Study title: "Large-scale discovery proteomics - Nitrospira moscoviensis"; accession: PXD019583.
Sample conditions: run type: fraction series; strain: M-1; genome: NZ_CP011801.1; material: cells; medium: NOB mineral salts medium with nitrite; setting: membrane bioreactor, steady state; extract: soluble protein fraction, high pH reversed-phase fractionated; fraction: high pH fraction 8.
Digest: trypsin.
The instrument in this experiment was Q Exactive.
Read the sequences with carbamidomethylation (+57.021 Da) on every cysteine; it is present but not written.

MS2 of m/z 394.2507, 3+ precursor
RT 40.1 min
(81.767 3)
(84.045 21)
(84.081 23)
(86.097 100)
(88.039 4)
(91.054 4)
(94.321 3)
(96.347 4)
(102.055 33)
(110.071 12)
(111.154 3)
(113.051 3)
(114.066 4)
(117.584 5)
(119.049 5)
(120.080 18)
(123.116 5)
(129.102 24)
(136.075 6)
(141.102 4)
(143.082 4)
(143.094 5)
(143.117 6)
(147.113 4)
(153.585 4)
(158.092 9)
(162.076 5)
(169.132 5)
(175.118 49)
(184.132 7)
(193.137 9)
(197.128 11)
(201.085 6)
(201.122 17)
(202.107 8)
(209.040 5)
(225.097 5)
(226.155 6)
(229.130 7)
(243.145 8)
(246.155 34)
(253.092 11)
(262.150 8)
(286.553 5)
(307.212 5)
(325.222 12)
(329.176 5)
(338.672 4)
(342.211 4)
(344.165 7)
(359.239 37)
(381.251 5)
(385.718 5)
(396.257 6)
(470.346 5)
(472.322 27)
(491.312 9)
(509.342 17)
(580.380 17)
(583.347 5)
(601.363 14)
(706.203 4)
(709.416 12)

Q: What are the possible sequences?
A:
- KPVIAAELIAR: 0.99

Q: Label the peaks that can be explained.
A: 84.045 [imm. E-H2O], 84.081 [imm. K-NH3], 86.097 [imm. L/I], 102.055 [imm. E], 143.082 [AA internal], 158.092 [y1-NH3], 169.132 [PV-CO internal], 175.118 [y1], 197.128 [PV internal], 201.085 [AE internal], 226.155 [b2], 229.130 [y2-NH3], 246.155 [y2], 307.212 [b3-H2O], 325.222 [b3], 342.211 [y3-NH3], 359.239 [y3], 381.251 [PVIA internal], 472.322 [y4], 509.342 [b5], 580.380 [b6], 601.363 [y5], 709.416 [b7]

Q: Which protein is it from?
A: Putative Response regulator, CheY-like (NITMOv2_2130, A0A0K2GD68), residues 110 to 120.

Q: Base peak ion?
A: Identity of m/z 86.097: imm. L/I - the immonium ion of leucine or isoleucine.

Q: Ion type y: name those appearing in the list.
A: y1, y2, y3, y4 and y5.

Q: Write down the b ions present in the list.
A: b2, b3, b5, b6 and b7.